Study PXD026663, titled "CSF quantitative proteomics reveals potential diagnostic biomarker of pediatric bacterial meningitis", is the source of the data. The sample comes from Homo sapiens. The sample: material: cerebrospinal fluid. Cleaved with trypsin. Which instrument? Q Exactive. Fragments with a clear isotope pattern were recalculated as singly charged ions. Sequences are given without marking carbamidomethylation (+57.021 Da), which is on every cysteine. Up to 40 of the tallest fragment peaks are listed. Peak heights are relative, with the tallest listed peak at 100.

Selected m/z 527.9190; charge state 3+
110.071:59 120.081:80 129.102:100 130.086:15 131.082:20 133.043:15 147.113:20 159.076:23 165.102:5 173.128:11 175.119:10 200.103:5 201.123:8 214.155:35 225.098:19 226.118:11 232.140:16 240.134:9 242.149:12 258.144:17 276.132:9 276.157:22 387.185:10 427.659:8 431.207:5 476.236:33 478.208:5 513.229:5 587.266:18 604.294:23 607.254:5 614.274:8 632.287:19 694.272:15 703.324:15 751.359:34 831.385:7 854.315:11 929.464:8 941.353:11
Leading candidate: ASDKETAQFQAEEK (firm)
Calculated monoisotopic mass: 1580.7318 Da
Precursor error: +2.1 ppm
Backbone bonds with an ion: 8 of 13
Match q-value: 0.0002
Protein: Coiled-coil domain-containing glutamate-rich protein 2 (CCER2, I3L3R5)
Taxon: Homo sapiens
Neutral mass: 1580.735 Da
Order not shown by the fragments: A1-S2, D3-T6, A11-E12
Identified fragments: 129.102 (y1-H2O), 120.081 (immonium F), 751.359 (y6), 476.236 (y4), 604.294 (y5), 159.076 (b2), 276.157 (y2), 131.082 (a2), 147.113 (y1), 632.287 (b6), 587.266 (y5-NH3), 258.144 (y2-H2O), 703.324 (b7), 130.086 (y1-NH3), 387.185 (y3-H2O), 276.132 (internal QF), 614.274 (b6-H2O), 831.385 (b8), 513.229 (b5-H2O), 200.103 (internal AQ), 431.207 (y7-H2O 2+)